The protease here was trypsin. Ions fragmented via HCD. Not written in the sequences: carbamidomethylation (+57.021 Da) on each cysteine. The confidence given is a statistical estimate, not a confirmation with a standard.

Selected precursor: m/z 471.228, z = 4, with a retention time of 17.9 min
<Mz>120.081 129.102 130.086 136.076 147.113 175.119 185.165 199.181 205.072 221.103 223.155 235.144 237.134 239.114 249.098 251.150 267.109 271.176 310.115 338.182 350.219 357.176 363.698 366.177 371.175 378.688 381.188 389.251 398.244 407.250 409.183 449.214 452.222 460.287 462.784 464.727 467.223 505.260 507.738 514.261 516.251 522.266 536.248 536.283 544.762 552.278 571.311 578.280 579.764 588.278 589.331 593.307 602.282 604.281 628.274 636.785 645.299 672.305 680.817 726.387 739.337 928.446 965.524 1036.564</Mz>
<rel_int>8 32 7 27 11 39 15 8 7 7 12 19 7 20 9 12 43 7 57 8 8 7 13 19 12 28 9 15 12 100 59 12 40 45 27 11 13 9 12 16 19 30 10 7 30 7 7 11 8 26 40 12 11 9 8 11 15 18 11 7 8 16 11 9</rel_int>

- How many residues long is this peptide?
  A total of 15 residues.

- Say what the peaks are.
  {"175.12": "y1 +R", "378.69": "y5++", "452.22": "y6++ +F", "516.25": "y7++ +Q", "544.76": "y8++ +G", "588.28": "y9++ +S", "645.30": "y10++ +N", "680.82": "y11++ +A", "310.12": "b2 +(+43.01)-EH", "409.18": "b3 +V", "522.27": "b4 +I", "593.31": "b5 +A", "602.28": "y4-NH3", "739.34": "y5-NH3", "507.74": "y7-NH3++", "536.25": "y8-NH3++", "579.76": "y9-NH3++", "636.79": "y10-NH3++", "672.31": "y11-NH3++", "381.19": "a3", "350.22": "int. HVI", "120.08": "Imm-F"}

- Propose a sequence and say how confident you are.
  (+43.01)-EHVIANSGQFHCQRR
Est. probability: 99%

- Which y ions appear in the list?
  y1, y5, y6, y7, y8, y9, y10 and y11.

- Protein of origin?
  Nck-associated protein 1-like (NCKAP1L, P55160), residues 327 to 341.

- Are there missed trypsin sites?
  Missed cleavage count: 1; located after R14.

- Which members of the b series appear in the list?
  b2, b3, b4 and b5.